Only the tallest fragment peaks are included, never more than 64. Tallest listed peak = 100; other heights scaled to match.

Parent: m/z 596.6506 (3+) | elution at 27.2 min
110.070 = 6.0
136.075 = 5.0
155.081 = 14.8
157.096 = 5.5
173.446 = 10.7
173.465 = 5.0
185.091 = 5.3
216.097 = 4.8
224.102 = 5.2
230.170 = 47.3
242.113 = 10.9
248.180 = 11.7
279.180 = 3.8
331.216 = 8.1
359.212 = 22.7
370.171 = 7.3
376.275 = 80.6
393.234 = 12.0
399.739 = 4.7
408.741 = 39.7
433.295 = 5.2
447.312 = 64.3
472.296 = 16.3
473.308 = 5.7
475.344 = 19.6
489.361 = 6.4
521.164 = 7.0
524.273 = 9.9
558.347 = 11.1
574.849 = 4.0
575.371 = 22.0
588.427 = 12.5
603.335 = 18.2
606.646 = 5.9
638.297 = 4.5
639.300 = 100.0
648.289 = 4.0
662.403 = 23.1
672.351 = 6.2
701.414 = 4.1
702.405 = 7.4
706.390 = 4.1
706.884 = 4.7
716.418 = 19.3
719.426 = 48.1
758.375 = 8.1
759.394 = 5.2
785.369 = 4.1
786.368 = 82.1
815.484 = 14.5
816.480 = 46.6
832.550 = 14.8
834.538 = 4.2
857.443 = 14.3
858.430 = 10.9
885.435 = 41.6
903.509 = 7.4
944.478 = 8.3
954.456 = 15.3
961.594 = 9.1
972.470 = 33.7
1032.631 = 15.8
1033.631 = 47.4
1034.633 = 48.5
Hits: {"[TMT6plex]-YMDFVSPGSQAK[TMT6plex]": "99%"}
Elemental formula: C75[13C]8H128N16[15N]2O23S
Calculated mass: 1786.9330 Da
Precursor error: -1.7 ppm
Explained intensity: 67%
Bonds covered: 11 of 11
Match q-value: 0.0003
Neutral mass: 1786.930 Da
Order not fixed by the main ion series: none
Fragment ions: 639.300 [b(3)], 786.368 [b(4)], 376.275 [y(1)], 447.312 [y(2)], 719.426 [y(5)], 230.170 [intact tag], 816.480 [y(6)], 885.435 [b(5)], 408.741 [y(6)++], 972.470 [b(6)], 662.403 [y(4)], 575.371 [y(3)], 954.456 [b(6)-H2O], 155.081 [int. PG], 857.443 [a(5)], 393.234 [b(1)], 558.347 [y(3)-NH3], 242.113 [int. SPG], 524.273 [b(2)], 944.478 [a(6)], 758.375 [a(4)], 903.509 [y(7)], 370.171 [int. PGSQ], 157.096 [int. SP-CO], 185.091 [int. SP], 224.102 [int. SPG-H2O], 136.075 [imm Y], 216.097 [int. SQ], 399.739 [y(6)-H2O++], 701.414 [y(5)-H2O]

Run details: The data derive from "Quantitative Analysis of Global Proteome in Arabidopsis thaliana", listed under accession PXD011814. The analysed material came from Arabidopsis thaliana. Recorded for this sample: material: seedling. Protease: trypsin. Acquired on Q Exactive with HCD.